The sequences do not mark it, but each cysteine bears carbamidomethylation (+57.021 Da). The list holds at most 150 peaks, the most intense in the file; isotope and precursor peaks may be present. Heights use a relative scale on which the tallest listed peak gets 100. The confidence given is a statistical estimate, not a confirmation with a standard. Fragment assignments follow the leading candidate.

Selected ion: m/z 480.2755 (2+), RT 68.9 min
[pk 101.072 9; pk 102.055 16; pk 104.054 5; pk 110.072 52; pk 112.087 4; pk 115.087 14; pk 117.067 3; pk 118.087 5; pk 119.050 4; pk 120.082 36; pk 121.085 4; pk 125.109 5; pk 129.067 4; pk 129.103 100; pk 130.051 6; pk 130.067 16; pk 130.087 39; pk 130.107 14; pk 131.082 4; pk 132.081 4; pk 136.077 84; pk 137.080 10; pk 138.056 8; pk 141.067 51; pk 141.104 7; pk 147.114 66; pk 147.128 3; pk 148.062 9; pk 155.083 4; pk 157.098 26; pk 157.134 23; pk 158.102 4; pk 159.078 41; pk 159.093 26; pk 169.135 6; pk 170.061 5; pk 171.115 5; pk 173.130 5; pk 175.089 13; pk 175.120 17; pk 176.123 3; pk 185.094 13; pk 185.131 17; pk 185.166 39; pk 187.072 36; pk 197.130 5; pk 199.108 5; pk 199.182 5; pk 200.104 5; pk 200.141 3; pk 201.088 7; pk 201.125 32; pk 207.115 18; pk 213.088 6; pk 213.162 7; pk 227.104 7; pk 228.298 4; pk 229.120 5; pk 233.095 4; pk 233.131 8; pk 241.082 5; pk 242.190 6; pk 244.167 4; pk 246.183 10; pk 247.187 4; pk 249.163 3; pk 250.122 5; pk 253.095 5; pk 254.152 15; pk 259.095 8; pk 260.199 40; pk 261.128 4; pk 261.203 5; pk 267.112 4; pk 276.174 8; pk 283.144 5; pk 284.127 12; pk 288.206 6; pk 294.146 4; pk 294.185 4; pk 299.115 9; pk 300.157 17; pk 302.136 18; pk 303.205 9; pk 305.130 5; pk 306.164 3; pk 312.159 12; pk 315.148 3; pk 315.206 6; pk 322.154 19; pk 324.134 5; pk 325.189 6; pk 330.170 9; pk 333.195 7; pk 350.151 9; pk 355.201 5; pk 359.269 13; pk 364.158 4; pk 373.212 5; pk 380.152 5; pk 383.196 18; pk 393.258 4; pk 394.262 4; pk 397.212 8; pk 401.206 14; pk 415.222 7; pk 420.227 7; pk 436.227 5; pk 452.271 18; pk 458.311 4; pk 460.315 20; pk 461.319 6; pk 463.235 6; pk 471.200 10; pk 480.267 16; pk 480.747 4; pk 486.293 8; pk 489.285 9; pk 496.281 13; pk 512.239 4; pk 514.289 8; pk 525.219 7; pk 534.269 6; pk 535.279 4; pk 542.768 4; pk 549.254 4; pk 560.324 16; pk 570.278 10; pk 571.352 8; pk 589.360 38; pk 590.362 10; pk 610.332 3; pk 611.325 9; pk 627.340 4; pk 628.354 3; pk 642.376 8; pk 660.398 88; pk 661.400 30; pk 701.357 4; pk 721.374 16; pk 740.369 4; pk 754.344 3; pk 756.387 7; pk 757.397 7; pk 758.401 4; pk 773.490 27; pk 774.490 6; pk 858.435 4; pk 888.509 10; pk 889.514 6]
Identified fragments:
y1: 147.114
y2: 260.199
y3: 359.269
y4: 460.315
y5: 589.360
y6: 660.398
y8: 888.509
b2: 187.072
b3: 300.157
y1-H2O: 129.103
y1-NH3: 130.087
y2-H2O: 242.190
y5-H2O: 571.352
a2: 159.078
int AET-H2O: 284.127
int AET: 302.136
int ETV-H2O: 312.159
int ETV: 330.170
int AETV: 401.206
int LAET: 415.222
E immonium: 102.055
y2 13C: 261.203
y4 13C: 461.319
y5 13C: 590.362
y6 13C: 661.400
y8 13C: 889.514
Candidates:
  ADLAETVLK, 0.99
Formula: C42H74N10O15; Error: +3.1 ppm; Cleavages seen: 8 of 8; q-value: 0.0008; Measured neutral mass: 958.536 Da; Order not fixed by the main ion series: none

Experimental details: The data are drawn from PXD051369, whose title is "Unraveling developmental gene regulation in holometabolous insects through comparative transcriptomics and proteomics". The sample derives from Bombyx mori. Conditions of this sample: material: whole animal; time: egg, freshly laid (white); stage: egg. The protease here was trypsin. Fragment spectra were generated by HCD and measured on Orbitrap Exploris 480.